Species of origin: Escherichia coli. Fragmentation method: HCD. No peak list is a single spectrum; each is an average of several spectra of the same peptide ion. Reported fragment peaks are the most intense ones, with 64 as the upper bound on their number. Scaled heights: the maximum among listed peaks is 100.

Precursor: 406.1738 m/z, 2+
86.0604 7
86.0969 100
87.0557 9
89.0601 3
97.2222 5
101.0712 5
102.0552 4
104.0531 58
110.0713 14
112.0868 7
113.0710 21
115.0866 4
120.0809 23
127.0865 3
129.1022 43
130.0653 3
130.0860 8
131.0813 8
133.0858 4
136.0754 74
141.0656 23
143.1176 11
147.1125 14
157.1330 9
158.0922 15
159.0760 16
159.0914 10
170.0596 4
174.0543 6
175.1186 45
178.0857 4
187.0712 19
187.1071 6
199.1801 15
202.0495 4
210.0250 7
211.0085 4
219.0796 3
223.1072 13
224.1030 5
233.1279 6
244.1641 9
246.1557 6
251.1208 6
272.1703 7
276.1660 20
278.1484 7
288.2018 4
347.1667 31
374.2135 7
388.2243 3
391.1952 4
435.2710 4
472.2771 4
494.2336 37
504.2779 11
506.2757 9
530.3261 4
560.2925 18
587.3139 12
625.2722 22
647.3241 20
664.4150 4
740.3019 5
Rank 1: ADMFGDR (confident, 99%)
Molecular formula: C33H50N10O12S
Calculated monoisotopic mass: 810.3330 Da
Cleavages seen: 5 of 6
Protein: Probable dimethyl sulfoxide reductase chain YnfF (ynfF, P77783)
Taxon: Escherichia coli
Order not shown by the fragments: G5-D6
Identified fragments: {"imm M": 104.0531, "imm R-NH3": 112.0868, "imm F": 120.0809, "y1-NH3": 158.0922, "a2": 159.0760, "y1": 175.1186, "b2": 187.0712, "y3": 347.1667, "y4": 494.2336, "y5": 625.2722, "y6": 740.3019}